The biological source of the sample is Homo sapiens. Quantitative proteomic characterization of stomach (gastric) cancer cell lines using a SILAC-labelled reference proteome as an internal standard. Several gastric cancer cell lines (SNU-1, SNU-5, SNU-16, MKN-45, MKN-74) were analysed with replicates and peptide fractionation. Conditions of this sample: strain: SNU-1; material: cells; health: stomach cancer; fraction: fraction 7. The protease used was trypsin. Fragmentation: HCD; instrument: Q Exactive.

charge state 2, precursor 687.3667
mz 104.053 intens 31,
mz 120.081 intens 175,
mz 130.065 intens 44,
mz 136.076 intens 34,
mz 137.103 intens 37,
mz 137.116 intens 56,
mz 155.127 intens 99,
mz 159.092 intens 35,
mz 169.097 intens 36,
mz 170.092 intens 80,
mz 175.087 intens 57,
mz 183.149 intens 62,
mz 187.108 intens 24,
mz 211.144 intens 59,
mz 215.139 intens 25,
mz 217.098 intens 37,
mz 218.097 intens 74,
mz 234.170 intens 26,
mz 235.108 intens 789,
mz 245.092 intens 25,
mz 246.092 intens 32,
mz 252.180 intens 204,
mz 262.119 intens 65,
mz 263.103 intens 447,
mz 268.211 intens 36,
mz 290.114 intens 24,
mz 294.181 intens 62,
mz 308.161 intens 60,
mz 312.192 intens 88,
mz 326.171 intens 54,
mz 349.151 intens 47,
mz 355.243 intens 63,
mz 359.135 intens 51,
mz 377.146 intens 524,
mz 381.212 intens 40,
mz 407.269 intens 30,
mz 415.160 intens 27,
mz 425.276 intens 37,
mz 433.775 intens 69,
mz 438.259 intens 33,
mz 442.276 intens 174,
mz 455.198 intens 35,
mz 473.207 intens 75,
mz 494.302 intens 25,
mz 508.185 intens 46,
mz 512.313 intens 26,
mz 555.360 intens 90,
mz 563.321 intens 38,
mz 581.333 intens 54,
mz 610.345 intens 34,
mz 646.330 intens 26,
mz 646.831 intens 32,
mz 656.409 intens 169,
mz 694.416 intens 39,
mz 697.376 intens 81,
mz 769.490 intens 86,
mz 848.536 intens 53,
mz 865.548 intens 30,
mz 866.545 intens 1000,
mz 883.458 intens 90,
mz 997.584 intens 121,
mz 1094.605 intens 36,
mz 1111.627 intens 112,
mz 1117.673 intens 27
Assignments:
| m/z | ion |
|---|---|
| 155.127 | y1 +K[Label:13C(6)15N(2)] |
| 268.211 | y2 +L |
| 355.243 | y3 +S |
| 442.276 | y4 +S |
| 555.360 | y5 +I |
| 656.409 | y6 +T |
| 769.490 | y7 +L |
| 866.545 | y8 +P |
| 433.775 | y8^2+ |
| 997.584 | y9 +M |
| 1111.627 | y10 +N |
| 263.103 | b2 +DF |
| 377.146 | b3 +N |
| 508.185 | b4 +M |
| 137.116 | y1-18 |
| 848.536 | y8-18 |
| 1094.605 | y10-17 |
| 245.092 | b2-18 |
| 359.135 | b3-18 |
| 235.108 | a2 |
| 349.151 | a3 |
| 183.149 | PL-28 internal |
| 211.144 | PL internal |
| 215.139 | LT internal |
| 218.097 | NM-28 internal |
| 246.092 | NM internal |
| 262.119 | FN internal |
| 294.181 | PLT-18 internal |
| 312.192 | PLT internal |
| 425.276 | PLTI internal |
| 104.053 | M immonium |
| 120.081 | F immonium |
Putative peptide: DFNMPLTISSLK[Label:13C(6)15N(2)], probability 99%
PTMs: a heavy SILAC label on K12; Molecular formula: C55[13C]6H100N12[15N]2O19S; Calculated mass: 1372.7152 Da; Error: +2.7 ppm; Bonds covered: 10 of 11; Protein: PDZ and LIM domain protein 5 (PDLIM5, Q96HC4); Residues: 23-34; Species: Homo sapiens; Measured neutral mass: 1372.719 Da; Stretches of unproven order: D1-F2